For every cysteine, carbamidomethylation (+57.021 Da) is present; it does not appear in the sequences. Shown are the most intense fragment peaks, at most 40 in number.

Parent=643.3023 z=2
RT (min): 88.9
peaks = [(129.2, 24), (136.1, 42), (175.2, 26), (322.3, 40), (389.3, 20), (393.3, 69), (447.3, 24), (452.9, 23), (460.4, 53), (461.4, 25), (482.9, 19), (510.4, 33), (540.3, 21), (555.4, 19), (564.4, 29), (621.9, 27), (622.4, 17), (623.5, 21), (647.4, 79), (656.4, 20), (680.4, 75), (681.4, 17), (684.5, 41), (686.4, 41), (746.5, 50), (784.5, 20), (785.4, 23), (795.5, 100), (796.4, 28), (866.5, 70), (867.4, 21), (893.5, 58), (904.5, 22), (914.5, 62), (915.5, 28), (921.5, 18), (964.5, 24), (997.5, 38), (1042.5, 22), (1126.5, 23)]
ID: (carb)-DYAFVHFTSR (likely)
Identified fragments: 136.1 -> Imm-Y, 175.2 -> y_1, 322.3 -> b_2, 393.3 -> b_3, 447.3 -> y_7²⁺, 482.9 -> y_8²⁺, 510.4 -> y_4, 540.3 -> b_4, 555.4 -> y_9-H2O²⁺, 564.4 -> y_9²⁺, 647.4 -> y_5, 746.5 -> y_6, 893.5 -> y_7, 964.5 -> y_8

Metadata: The sample under study is from Homo sapiens. Protease: trypsin. Recorded with HCD fragmentation (instrument: Orbitrap Fusion Lumos). Fragments were measured at unit resolution, so match them within 0.5 m/z.